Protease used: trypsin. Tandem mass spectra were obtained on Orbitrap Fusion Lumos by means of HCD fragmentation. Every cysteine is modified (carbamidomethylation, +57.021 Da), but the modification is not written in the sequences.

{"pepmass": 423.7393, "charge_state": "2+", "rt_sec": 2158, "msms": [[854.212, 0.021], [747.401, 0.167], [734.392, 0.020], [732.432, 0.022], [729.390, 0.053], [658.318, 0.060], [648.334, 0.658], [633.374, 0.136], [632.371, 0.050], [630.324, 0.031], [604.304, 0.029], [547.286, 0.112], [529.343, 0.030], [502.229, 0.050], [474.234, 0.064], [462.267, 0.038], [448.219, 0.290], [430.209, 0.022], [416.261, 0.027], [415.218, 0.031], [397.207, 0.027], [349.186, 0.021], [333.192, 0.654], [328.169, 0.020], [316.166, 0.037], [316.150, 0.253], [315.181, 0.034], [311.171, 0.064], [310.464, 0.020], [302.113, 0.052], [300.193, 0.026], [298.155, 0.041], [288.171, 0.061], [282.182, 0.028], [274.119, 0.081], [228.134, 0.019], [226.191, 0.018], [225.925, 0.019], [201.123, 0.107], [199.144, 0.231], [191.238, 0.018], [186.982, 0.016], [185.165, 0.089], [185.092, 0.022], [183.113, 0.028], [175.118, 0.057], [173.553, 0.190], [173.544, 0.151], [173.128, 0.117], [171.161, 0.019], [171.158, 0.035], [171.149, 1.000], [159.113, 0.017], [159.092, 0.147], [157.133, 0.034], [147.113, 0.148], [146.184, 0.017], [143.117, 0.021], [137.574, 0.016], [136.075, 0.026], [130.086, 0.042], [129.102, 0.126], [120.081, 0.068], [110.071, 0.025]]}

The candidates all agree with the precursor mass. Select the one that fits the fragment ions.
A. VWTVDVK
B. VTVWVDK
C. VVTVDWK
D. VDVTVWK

Option C, VVTVDWK.

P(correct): 99%
Ions assigned:
- a2, 171.149
- y5, 648.334
- y2, 333.192
- y3, 448.219
- int. TVD, 316.150
- b2, 199.144
- y6, 747.401
- y1, 147.113
- W immonium, 159.092
- y1-H2O, 129.102
- int. VT-CO, 173.128
- y4, 547.286
- int. VT, 201.123
- int. DW-CO, 274.119
- y6-H2O, 729.390
- int. DW, 302.113
- int. TVDW, 502.229
- y1-NH3, 130.086
- y2-NH3, 316.166
- y2-H2O, 315.181
- y5-H2O, 630.324
- int. VTVD, 415.218
- b3-H2O, 282.182
- int. VT-H2O, 183.113
- b3, 300.193
- y3-H2O, 430.209